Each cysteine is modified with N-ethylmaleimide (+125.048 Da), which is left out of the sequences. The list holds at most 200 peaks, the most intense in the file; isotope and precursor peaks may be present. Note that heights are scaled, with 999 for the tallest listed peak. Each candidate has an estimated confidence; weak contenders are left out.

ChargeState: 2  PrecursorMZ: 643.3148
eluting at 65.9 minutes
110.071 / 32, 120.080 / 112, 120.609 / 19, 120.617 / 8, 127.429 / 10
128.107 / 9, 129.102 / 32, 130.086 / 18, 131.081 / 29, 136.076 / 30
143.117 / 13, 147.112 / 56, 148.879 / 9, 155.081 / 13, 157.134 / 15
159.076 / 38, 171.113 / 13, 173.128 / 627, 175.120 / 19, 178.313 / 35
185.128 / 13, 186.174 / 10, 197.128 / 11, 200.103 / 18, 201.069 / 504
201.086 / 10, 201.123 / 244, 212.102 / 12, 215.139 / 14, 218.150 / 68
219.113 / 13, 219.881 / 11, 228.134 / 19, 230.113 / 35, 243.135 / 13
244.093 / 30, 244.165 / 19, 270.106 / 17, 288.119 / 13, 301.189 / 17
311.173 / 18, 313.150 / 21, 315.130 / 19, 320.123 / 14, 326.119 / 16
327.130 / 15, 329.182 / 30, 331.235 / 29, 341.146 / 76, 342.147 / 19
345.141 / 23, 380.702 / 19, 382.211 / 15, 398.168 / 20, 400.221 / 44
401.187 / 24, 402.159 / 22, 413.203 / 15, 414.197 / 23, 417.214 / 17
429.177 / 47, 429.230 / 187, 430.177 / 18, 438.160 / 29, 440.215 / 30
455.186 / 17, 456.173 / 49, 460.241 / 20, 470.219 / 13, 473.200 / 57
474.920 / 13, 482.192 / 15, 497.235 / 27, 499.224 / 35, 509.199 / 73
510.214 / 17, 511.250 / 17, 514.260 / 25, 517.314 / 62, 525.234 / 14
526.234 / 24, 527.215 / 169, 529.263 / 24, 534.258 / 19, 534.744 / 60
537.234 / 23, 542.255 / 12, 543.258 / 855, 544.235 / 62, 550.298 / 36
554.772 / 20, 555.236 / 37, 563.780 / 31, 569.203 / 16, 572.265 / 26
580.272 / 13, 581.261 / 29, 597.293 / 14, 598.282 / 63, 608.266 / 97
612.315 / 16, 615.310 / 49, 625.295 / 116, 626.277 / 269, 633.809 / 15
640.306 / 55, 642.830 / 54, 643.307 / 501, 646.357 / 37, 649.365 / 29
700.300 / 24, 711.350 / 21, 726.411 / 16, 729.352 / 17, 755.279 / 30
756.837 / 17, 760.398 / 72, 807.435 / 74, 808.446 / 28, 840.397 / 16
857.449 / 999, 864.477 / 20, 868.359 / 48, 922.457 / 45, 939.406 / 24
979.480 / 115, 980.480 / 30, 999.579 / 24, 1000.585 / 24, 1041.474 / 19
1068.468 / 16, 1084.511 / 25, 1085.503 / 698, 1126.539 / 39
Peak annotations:
147.112 → y1 +K
218.150 → y2 +A
331.235 → y3 +I
517.314 → y4 +W
646.357 → y5 +E
760.398 → y6 +N
380.702 → y6^2
857.449 → y7 +P
429.230 → y7^2
1085.503 → y8 +C
543.258 → y8^2
201.123 → b2 +SL
429.177 → b3 +C
526.234 → b4 +P
1068.468 → b8
129.102 → y1-H2O
130.086 → y1-NH3
534.258 → y8-H2O^2
534.744 → y8-NH3^2
173.128 → a2
401.187 → a3
157.134 → internal IA-CO
185.128 → internal IA
212.102 → internal PN
244.093 → internal NE
326.119 → internal CP
341.146 → internal PNE
342.147 → internal LC
569.203 → internal CPNE
640.306 → internal PNEWI
711.350 → internal PNEWIA
430.177 → b3 13C
Peptide call: SLCPNEWIAK
Chance of being right: 0.99
Modified residues: only the fixed ones
Molecular formula: C58H88N14O17S
Theoretical neutral mass: 1284.6173 Da
Mass error: -1.7 ppm
Backbone bonds with an ion: 8 of 9
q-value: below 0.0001
Observed mass: 1284.615 Da

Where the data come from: The study's record names Yarrowia lipolytica and Rhodotorula toruloides. Recorded for this sample: strain: IFO0880; material: cells; method: label-free data-dependent acquisition, Orbitrap Fusion Lumos. Digestion protease: trypsin. The fragments were produced by HCD.